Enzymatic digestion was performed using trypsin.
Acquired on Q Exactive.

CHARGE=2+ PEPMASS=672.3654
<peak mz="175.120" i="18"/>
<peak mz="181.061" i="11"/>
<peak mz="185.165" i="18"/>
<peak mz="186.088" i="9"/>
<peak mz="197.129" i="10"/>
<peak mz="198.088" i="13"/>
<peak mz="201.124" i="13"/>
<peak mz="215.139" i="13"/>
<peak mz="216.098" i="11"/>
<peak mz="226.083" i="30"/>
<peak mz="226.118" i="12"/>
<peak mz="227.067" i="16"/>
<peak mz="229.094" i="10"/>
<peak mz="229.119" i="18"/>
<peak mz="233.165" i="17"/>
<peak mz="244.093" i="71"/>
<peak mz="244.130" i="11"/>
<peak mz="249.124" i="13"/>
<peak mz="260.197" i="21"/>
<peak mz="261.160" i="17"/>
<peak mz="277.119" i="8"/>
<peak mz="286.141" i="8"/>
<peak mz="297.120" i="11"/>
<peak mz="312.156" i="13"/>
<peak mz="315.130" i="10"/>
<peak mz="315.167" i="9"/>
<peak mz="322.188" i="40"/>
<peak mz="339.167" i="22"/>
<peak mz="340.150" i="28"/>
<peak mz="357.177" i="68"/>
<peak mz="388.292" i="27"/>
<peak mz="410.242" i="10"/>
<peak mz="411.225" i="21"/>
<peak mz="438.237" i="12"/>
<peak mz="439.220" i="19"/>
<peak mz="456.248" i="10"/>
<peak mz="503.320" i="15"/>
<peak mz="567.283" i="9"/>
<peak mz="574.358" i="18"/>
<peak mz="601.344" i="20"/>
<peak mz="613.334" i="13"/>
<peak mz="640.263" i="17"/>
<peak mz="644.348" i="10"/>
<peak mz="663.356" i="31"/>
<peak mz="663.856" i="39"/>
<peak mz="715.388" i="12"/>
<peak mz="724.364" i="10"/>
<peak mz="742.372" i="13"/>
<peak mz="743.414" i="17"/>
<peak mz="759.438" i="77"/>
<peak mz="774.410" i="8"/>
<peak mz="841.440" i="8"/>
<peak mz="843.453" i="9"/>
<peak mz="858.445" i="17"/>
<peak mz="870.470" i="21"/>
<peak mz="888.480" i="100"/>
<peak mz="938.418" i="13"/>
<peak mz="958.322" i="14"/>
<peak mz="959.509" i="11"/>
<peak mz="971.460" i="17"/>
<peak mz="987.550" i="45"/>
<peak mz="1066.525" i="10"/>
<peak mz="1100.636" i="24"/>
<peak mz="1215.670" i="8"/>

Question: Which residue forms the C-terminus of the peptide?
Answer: Lysine, written K.

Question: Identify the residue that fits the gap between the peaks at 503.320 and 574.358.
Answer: Subtraction gives 71.038, which matches the residue mass of alanine (A) (71.037).

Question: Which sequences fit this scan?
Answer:
  QDLVEGQADKLK (prob. 99%)

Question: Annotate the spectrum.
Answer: 186.09 = GQ internal, 201.12 = DL-CO internal, 216.10 = a2, 226.08 = b2-H2O, 227.07 = b2-NH3, 229.12 = DL internal, 244.09 = b2, 244.13 = DK internal, 260.20 = y2, 286.14 = VEG internal, 297.12 = EGQ-H2O internal, 315.13 = EGQ internal, 315.17 = ADK internal, 339.17 = b3-H2O, 340.15 = b3-NH3, 357.18 = b3, 388.29 = y3, 438.24 = b4-H2O, 439.22 = b4-NH3, 456.25 = b4, 503.32 = y4, 567.28 = b5-H2O, 574.36 = y5, 663.36 = parent-H2O^2+, 663.86 = parent-NH3^2+, 759.44 = y7, 870.47 = y8-H2O, 888.48 = y8, 938.42 = b9-H2O, 987.55 = y9, 1066.53 = b10-H2O, 1100.64 = y10, 1215.67 = y11

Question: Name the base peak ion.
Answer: That's y8 at m/z 888.480, in other words the last 8 residues (EGQADKLK), charge 1+.

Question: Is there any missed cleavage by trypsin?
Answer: Total missed: 1 (after K10).

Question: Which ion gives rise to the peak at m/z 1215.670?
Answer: m/z 1215.670 represents y11, namely the last 11 residues (DLVEGQADKLK), charge 1+.